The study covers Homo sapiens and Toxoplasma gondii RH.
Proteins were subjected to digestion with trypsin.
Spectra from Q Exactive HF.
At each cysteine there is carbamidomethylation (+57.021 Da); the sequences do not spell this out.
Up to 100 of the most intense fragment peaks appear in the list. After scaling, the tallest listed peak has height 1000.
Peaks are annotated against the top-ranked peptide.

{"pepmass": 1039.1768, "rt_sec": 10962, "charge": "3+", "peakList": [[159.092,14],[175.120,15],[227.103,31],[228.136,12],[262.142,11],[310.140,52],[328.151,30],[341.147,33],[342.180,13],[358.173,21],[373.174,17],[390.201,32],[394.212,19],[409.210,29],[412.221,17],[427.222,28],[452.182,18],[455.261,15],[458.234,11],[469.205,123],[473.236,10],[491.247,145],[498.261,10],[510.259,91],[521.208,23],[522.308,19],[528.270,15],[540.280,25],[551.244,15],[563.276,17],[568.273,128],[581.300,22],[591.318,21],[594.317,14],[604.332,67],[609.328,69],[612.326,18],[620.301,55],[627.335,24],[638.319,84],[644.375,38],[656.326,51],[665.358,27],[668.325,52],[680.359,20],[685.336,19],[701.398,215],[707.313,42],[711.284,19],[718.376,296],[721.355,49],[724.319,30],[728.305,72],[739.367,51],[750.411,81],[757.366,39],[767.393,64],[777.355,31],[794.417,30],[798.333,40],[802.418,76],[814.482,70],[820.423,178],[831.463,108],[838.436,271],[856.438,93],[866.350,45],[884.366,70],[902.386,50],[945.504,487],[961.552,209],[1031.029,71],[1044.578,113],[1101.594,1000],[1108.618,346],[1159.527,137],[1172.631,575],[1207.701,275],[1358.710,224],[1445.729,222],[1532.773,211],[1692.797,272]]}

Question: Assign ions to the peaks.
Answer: 262.142: y_2 | 390.201: y_3 | 491.247: y_4 | 604.332: y_5 | 718.376: y_6 | 831.463: y_7 | 945.504: y_8 | 1044.578: y_9 | 1101.594: y_10 | 1172.631: y_11 | 1358.710: y_12 | 1445.729: y_13 | 1532.773: y_14 | 1692.797: y_15 | 656.326: b_7 | 757.366: b_8 | 856.438: b_9 | 373.174: y_3-NH3 | 473.236: y_4-H2O | 638.319: b_7-H2O | 739.367: b_8-H2O | 838.436: b_9-H2O | 227.103: PE internal | 228.136: QV internal | 310.140: PET-H2O internal | 328.151: PET internal | 341.147: PEN internal | 342.180: NQV internal | 427.222: PETV internal | 455.261: NINL internal | 469.205: PENQ internal | 528.270: PETVT internal | 568.273: PENQV internal | 627.335: PETVTV internal | 728.305: PENQVC internal | 159.092: W immonium

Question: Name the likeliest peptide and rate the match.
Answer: GTAPETVTVPENQVCSSWAGVNINLTQDK - 0.99

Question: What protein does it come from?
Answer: SAG-related sequence SRS59B (TGRH88_064830, A0A7J6JVU8, Toxoplasma gondii), residues 48 to 76.